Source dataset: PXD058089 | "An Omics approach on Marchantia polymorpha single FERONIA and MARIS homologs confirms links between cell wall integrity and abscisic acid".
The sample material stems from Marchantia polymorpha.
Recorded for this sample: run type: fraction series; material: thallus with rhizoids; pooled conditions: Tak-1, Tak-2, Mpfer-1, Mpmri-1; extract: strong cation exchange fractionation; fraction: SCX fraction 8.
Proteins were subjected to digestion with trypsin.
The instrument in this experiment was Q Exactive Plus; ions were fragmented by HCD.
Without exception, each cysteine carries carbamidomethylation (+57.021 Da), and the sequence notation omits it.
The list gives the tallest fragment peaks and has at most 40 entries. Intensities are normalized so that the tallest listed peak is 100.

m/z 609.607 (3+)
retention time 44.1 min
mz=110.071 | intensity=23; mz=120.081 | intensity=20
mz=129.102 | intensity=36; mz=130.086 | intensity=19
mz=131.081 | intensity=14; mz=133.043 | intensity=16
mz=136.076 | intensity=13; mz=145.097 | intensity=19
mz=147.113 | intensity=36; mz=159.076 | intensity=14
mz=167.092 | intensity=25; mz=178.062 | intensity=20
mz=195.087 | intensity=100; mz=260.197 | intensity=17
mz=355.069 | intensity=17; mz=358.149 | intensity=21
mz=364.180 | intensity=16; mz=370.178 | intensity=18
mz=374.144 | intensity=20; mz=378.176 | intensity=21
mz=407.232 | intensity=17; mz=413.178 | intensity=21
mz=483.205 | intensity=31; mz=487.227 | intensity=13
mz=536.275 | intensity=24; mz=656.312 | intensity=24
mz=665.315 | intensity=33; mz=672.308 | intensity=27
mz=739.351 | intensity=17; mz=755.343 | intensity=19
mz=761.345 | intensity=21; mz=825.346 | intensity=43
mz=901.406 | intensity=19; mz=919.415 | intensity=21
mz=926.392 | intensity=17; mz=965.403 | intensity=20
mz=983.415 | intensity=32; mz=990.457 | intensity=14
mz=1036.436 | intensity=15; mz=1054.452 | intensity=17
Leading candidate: no peptide assigned
Precursor neutral mass: 1825.799 Da